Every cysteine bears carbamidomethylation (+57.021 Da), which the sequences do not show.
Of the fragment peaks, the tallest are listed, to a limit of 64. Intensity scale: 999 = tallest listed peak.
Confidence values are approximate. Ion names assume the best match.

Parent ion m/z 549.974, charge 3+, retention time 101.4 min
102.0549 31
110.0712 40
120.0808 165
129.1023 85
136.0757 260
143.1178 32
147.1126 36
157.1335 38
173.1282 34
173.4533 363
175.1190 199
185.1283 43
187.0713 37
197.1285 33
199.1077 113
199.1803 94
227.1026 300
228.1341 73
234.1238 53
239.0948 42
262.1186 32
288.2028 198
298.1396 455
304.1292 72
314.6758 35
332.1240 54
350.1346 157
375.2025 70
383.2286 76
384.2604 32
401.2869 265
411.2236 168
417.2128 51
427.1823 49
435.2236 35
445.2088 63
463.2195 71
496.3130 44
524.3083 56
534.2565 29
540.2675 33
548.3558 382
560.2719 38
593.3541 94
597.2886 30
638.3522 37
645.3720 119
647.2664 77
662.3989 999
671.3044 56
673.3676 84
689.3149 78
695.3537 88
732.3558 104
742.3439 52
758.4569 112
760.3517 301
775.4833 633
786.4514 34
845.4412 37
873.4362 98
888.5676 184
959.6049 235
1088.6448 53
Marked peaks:
175.1190 → y1
288.2028 → y2
401.2869 → y3
548.3558 → y4
662.3989 → y5
775.4833 → y6
888.5676 → y7
959.6049 → y8
1088.6448 → y9
593.3541 → y10++
187.0713 → b2
350.1346 → b3
463.2195 → b4
560.2719 → b5
689.3149 → b6
760.3517 → b7
873.4362 → b8
384.2604 → y3-NH3
645.3720 → y5-NH3
758.4569 → y6-NH3
332.1240 → b3-H2O
445.2088 → b4-H2O
671.3044 → b6-H2O
742.3439 → b7-H2O
102.0549 → a1
435.2236 → a4
732.3558 → a7
845.4412 → a8
157.1335 → internal-AL-CO
185.1283 → internal-AL
199.1077 → internal-PE-CO
227.1026 → internal-PE
228.1341 → internal-LN
234.1238 → internal-NF-CO
262.1186 → internal-NF
298.1396 → internal-PEA
375.2025 → internal-LNF
411.2236 → internal-LPEA
524.3083 → internal-PEALL
638.3522 → internal-PEALLN
120.0808 → immonium F
136.0757 → immonium Y
Interpretation: EGYLPEALLNFLIR
Estimated probability: 99%
Modifications: none
Formula: C78H122N18O21
Organism: Sulfurospirillum multivorans

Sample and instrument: Species listed for the study: Sulfurospirillum multivorans and Sulfurospirillum cavolei NBRC 109482. Proteomics of Sulfurospirillum multivorans and Sulfurospirillum cavolei to study fermentative hydrogen production. Cells were grown on pyruvate alone (fermentation) or pyruvate with fumarate as electron acceptor (respiration), and their proteomes were compared to identify the hydrogenase and enzymes involved in fermentation. Experimental condition: material: cells; extract: crude extract, short SDS gel cleanup. The protein sample was treated with trypsin for digestion. Data were collected with HCD fragmentation on Orbitrap Fusion.